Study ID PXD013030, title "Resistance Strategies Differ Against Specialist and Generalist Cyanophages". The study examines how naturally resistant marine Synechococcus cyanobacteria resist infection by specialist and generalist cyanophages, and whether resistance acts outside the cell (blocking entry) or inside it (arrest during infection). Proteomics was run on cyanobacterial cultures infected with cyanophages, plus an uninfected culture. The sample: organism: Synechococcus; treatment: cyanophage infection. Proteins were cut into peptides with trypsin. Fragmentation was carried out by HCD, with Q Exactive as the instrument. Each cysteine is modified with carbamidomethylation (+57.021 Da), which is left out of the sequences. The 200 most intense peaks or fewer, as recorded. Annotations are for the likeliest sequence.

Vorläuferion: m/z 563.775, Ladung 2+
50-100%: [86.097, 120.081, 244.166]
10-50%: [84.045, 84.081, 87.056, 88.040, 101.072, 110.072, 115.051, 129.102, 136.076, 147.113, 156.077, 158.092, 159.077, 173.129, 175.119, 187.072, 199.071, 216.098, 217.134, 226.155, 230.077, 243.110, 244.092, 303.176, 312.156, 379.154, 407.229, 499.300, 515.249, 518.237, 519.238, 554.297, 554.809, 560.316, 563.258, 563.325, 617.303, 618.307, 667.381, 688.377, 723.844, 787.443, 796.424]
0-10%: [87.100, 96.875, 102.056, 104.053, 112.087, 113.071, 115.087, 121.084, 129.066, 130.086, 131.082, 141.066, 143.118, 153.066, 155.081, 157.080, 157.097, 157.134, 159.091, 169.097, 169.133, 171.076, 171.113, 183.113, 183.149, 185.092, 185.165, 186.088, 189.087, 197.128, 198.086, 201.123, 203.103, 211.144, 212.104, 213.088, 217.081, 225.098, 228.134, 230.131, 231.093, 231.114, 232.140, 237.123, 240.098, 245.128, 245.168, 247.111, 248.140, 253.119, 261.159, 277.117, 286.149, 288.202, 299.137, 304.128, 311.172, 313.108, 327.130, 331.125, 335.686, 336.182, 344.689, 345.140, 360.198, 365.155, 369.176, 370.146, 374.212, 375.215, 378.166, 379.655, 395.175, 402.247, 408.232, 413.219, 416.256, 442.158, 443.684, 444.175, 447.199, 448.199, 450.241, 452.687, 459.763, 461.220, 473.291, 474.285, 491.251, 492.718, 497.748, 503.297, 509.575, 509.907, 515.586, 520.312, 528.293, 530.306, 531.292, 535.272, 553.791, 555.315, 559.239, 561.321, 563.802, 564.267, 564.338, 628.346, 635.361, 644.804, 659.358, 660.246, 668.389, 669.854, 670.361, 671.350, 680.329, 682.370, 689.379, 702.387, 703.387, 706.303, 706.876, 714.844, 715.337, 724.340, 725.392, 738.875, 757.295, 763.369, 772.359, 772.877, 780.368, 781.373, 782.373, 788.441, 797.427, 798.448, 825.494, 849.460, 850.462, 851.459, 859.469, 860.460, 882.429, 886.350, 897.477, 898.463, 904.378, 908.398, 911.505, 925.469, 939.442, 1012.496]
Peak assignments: {"147.113": "y1 +K", "244.166": "y2 +P", "407.229": "y3 +Y", "520.312": "y4 +L", "667.381": "y5 +F", "796.424": "y6 +E", "897.477": "y7 +T", "1012.496": "y8 +D", "115.051": "b2 +GG", "230.077": "b3 +D", "331.125": "b4 +T", "129.102": "y1-18", "130.086": "y1-17", "226.155": "y2-18", "497.748": "y8-18^2+", "442.158": "b5-18", "87.056": "a2", "378.166": "int TEF", "491.251": "int TEFL", "84.045": "immonium E-18", "84.081": "immonium K-17", "86.097": "immonium L/I", "88.040": "immonium D", "102.056": "immonium E", "120.081": "immonium F", "136.076": "immonium Y", "87.100": "immonium L/I isotope", "121.084": "immonium F isotope", "245.168": "y2 isotope", "408.232": "y3 isotope", "668.389": "y5 isotope", "797.427": "y6 isotope"}
Rank 1: GGDTEFLYPK, probability 0.99
PTMs: none
Formula: C52H75N11O17
Explained intensity: 32%
Backbone bonds with an ion: 8 of 9
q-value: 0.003
Observed mass: 1125.535 Da